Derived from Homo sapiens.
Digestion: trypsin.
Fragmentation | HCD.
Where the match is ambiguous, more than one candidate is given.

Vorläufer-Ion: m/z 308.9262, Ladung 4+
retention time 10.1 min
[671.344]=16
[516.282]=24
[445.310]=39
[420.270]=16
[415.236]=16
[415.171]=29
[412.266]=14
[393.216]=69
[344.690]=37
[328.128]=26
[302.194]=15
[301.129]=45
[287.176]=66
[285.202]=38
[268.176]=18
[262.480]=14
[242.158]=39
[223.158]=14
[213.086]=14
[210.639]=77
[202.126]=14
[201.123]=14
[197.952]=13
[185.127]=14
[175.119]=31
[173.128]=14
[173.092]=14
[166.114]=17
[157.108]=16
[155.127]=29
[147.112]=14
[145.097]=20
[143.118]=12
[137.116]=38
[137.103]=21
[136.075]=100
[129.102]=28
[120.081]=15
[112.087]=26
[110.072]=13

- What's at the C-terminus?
  Arginine, R.

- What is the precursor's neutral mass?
  1231.676 Da, from (m/z − 1.00728) × 4.

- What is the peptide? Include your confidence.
  * RKYPDLERR 99%

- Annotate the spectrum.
  112.087 imm(R-NH3)
136.075 imm(Y)
157.108 y1-H2O
166.114 y2^2
175.119 y1
262.480 y6^3
268.176 b2-NH3
285.202 b2
287.176 y4^2
344.690 y5^2
393.216 y6^2
420.270 a3
671.344 y5-NH3